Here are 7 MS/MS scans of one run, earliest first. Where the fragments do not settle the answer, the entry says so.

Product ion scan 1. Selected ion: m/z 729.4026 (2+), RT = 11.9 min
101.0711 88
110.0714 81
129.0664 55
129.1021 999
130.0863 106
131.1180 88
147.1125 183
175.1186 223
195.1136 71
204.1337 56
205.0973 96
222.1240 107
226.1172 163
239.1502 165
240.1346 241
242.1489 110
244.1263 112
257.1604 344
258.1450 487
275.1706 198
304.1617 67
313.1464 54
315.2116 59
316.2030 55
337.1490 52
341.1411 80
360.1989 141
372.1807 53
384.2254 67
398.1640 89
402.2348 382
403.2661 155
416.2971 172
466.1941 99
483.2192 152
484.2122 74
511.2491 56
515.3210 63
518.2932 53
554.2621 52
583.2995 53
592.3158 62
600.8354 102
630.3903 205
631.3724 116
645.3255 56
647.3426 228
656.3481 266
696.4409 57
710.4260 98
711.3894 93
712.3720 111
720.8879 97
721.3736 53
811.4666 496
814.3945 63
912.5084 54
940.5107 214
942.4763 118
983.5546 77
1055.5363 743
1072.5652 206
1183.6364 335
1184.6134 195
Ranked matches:
  LQGK(+42.05)INDEDKQK	high, 85%
  none of these	very low, 15%
Share of listed intensity explained: 53%; Organism: Mus musculus
What each peak is:
m/z 101.0711: imm. Q
m/z 129.1021: y1-H2O
m/z 130.0863: y1-NH3
m/z 147.1125: y1
m/z 242.1489: b2
m/z 257.1604: y2-H2O
m/z 258.1450: y2-NH3
m/z 275.1706: y2
m/z 403.2661: y3
m/z 518.2932: y4
m/z 592.3158: b10^2+
m/z 647.3426: y5
m/z 656.3481: b11^2+
m/z 696.4409: b6
m/z 720.8879: p-NH3^2+
m/z 811.4666: b7
m/z 912.5084: a8
m/z 940.5107: b8
m/z 1055.5363: b9
m/z 1183.6364: b10

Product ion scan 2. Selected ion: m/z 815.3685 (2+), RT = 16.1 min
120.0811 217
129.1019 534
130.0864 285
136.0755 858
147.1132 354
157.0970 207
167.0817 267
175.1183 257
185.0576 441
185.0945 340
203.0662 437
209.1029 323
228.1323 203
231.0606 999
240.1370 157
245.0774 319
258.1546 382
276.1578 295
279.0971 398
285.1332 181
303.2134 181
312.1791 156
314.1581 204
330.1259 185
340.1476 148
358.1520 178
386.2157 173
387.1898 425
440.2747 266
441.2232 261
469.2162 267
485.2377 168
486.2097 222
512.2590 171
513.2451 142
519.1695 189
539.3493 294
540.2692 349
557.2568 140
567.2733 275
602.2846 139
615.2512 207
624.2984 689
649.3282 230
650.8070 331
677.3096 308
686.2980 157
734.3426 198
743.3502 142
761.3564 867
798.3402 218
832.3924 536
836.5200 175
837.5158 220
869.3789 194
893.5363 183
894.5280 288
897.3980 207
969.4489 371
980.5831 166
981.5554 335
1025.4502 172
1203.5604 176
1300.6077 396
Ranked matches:
  DDVPSFHAHGYQEK	very high, 99%
Share of listed intensity explained: 55%; Organism: Mus musculus
What each peak is:
m/z 120.0811: imm. F
m/z 129.1019: y1-H2O
m/z 130.0864: y1-NH3
m/z 136.0755: imm. Y
m/z 147.1132: y1
m/z 203.0662: a2
m/z 209.1029: int HA
m/z 231.0606: b2
m/z 276.1578: y2
m/z 285.1332: int FH
m/z 330.1259: b3
m/z 358.1520: int HGY
m/z 387.1898: y3-NH3
m/z 469.2162: int PSFH
m/z 485.2377: y8^2+
m/z 486.2097: int HGYQ
m/z 567.2733: y4
m/z 602.2846: y10^2+
m/z 624.2984: y5
m/z 650.8070: y11^2+
m/z 743.3502: y6-H2O
m/z 761.3564: y6
m/z 798.3402: b7
m/z 832.3924: y7
m/z 869.3789: b8
m/z 969.4489: y8
m/z 1203.5604: y10
m/z 1300.6077: y11

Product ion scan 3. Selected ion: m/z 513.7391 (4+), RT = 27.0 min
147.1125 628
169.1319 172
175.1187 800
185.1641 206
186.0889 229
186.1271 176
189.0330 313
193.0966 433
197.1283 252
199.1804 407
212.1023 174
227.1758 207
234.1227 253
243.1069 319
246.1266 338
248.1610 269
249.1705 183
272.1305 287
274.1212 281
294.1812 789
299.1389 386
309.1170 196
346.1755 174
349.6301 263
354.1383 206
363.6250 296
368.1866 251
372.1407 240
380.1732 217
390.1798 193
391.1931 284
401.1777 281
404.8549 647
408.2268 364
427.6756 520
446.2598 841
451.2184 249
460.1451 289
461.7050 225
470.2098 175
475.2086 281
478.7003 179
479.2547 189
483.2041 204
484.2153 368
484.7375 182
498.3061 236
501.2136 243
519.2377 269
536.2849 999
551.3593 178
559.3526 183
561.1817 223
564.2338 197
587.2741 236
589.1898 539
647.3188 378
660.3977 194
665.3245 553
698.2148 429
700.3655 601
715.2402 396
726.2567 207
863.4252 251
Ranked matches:
  M(+15.99)D(-18.01)SQEHKIC(+57.02)LFEGANFK	low, 45%
  M(+15.99)DSQE(-18.01)HKIC(+57.02)LFEGANFK	very low, 25%
  M(+15.99)DS(-18.01)QEHKIC(+57.02)LFEGANFK	very low, 15%
These differ only in where the modification sits.
Organism: Mus musculus
What each peak is (first sequence):
m/z 147.1125: y1
m/z 243.1069: int GAN
m/z 294.1812: y2
m/z 363.6250: b6^2+
m/z 391.1931: y3-NH3
m/z 408.2268: y3
m/z 427.6756: b7^2+
m/z 460.1451: b4
m/z 475.2086: b8-H2O^2+
m/z 479.2547: y4
m/z 484.2153: b8^2+
m/z 536.2849: y5
m/z 564.2338: b9^2+
m/z 589.1898: b5
m/z 647.3188: y6-H2O
m/z 665.3245: y6
m/z 726.2567: b6

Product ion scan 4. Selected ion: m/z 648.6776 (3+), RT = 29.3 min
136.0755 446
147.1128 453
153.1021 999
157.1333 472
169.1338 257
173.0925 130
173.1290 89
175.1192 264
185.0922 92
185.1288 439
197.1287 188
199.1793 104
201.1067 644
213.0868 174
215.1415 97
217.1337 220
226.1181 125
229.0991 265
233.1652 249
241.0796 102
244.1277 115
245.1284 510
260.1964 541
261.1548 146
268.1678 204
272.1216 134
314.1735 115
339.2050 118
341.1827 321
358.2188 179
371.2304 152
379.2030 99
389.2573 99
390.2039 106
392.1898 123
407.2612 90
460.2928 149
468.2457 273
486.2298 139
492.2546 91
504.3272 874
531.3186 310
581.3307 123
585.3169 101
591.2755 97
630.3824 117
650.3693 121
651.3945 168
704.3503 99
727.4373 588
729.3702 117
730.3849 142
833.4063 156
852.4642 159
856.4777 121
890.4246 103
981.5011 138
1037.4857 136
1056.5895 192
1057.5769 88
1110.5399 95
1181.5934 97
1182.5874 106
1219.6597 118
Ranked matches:
  GVPMPDKYSLEPVAAELK	high, 90%
Share of listed intensity explained: 31%; Organism: Mus musculus
What each peak is:
m/z 136.0755: imm. Y
m/z 147.1128: y1
m/z 260.1964: y2
m/z 268.1678: int PVA
m/z 314.1735: int AEL
m/z 339.2050: int PVAA
m/z 341.1827: int PDK
m/z 371.2304: y3-H2O
m/z 468.2457: int PVAAE
m/z 531.3186: y5
m/z 581.3307: int PVAAEL
m/z 591.2755: int PDKYS
m/z 630.3824: y6
m/z 727.4373: y7
m/z 856.4777: y8
m/z 1056.5895: y10
m/z 1219.6597: y11

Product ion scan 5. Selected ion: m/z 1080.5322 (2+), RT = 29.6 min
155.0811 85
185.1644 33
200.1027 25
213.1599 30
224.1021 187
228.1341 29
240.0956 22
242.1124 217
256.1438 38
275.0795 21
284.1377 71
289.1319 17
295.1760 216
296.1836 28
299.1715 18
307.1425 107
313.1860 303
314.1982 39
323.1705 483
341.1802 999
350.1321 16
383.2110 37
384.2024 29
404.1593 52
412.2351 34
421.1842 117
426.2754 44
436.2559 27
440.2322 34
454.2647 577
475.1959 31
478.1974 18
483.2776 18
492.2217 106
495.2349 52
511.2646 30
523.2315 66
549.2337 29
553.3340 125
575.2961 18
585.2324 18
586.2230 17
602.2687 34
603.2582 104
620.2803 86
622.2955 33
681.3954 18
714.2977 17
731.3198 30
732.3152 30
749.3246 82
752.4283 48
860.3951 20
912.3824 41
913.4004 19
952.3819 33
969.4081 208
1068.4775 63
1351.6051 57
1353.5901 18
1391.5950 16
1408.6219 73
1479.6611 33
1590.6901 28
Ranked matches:
  (+26.02)-AGSVLVQAGPWVGYEQANC(+57.02)K	high, 90%
Share of listed intensity explained: 83%; Organism: Mus musculus
What each peak is:
m/z 155.0811: b2
m/z 185.1644: int VL-CO
m/z 200.1027: int QA
m/z 213.1599: int VL
m/z 224.1021: b3-H2O
m/z 228.1341: int VQ
m/z 242.1124: b3
m/z 256.1438: int PW-CO
m/z 275.0795: int NC(+57.02)
m/z 284.1377: int PW
m/z 289.1319: y2-H2O
m/z 299.1715: int VQA
m/z 307.1425: y2
m/z 313.1860: a4
m/z 323.1705: b4-H2O
m/z 341.1802: b4
m/z 350.1321: int GYE
m/z 404.1593: y3-NH3
m/z 421.1842: y3
m/z 436.2559: b5-H2O
m/z 454.2647: b5
m/z 475.1959: y4-NH3
m/z 492.2217: y4
m/z 553.3340: b6
m/z 603.2582: y5-NH3
m/z 620.2803: y5
m/z 681.3954: b7
m/z 731.3198: y6-H2O
m/z 749.3246: y6
m/z 752.4283: b8
m/z 912.3824: y7
m/z 952.3819: y8-NH3
m/z 969.4081: y8
m/z 1068.4775: y9
m/z 1351.6051: y11
m/z 1391.5950: y12-NH3
m/z 1408.6219: y12
m/z 1479.6611: y13
m/z 1590.6901: y14-NH3

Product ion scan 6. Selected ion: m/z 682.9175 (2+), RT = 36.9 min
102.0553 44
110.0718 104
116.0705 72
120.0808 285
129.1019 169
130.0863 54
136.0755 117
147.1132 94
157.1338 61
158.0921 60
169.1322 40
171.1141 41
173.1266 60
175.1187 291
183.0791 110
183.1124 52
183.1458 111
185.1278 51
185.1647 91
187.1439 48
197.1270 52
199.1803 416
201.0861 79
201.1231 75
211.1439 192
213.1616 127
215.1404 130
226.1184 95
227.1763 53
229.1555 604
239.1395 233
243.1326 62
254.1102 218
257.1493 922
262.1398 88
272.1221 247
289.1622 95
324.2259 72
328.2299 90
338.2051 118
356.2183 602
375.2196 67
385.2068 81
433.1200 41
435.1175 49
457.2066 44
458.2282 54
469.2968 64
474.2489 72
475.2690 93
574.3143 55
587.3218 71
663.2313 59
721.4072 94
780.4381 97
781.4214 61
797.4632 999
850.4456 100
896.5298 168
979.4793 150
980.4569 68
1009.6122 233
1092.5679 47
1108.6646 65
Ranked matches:
  (+42.01)-TLVLVPLLANNR	moderate, 80%
  none of these	very low, 20%
What each peak is:
m/z 116.0705: a1
m/z 157.1338: int LA-CO
m/z 158.0921: y1-NH3
m/z 169.1322: int VP-CO
m/z 175.1187: y1
m/z 185.1278: int LA
m/z 185.1647: int LV-CO
m/z 197.1270: int VP
m/z 199.1803: int LL-CO
m/z 211.1439: int PL
m/z 213.1616: int LV
m/z 227.1763: int LL
m/z 229.1555: a2
m/z 239.1395: b2-H2O
m/z 257.1493: b2
m/z 289.1622: y2
m/z 324.2259: int PLL
m/z 338.2051: b3-H2O
m/z 356.2183: b3
m/z 457.2066: y4-NH3
m/z 469.2968: b4
m/z 474.2489: y4
m/z 587.3218: y5
m/z 780.4381: y7-NH3
m/z 797.4632: y7
m/z 896.5298: y8
m/z 1009.6122: y9
m/z 1108.6646: y10

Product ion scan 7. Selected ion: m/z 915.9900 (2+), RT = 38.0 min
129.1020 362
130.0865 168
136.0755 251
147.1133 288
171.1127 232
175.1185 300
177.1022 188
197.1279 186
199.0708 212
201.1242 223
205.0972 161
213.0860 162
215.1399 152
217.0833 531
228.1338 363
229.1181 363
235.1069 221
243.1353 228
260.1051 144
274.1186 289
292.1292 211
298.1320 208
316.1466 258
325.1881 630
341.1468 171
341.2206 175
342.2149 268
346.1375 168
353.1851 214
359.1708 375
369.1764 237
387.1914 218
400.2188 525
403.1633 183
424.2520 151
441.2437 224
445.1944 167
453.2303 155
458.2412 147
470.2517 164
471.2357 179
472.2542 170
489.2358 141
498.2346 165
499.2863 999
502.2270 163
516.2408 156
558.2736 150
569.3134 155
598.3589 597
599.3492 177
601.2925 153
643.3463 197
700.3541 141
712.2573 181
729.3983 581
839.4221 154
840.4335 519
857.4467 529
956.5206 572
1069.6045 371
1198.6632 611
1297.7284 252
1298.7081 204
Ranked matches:
  LGFSEVELVQMVVD(-18.01)GVK	high, 85%
  none of these	very low, 15%
Share of listed intensity explained: 46%; Organism: Mus musculus
What each peak is:
m/z 129.1020: y1-H2O
m/z 130.0865: y1-NH3
m/z 147.1133: y1
m/z 171.1127: b2
m/z 274.1186: int GFS-H2O
m/z 292.1292: int GFS
m/z 341.2206: int LVQ
m/z 400.2188: y4
m/z 445.1944: int SEVE
m/z 458.2412: int VQMV
m/z 470.2517: y9-NH3^2+
m/z 499.2863: y5
m/z 516.2408: b5-H2O
m/z 598.3589: y6
m/z 729.3983: y7
m/z 840.4335: y8-NH3
m/z 857.4467: y8
m/z 956.5206: y9
m/z 1069.6045: y10
m/z 1198.6632: y11
m/z 1297.7284: y12

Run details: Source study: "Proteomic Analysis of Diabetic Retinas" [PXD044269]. Taxon: Mus musculus. Protease: trypsin. Instrument used: LTQ Orbitrap Velos. Fragmentation used: HCD.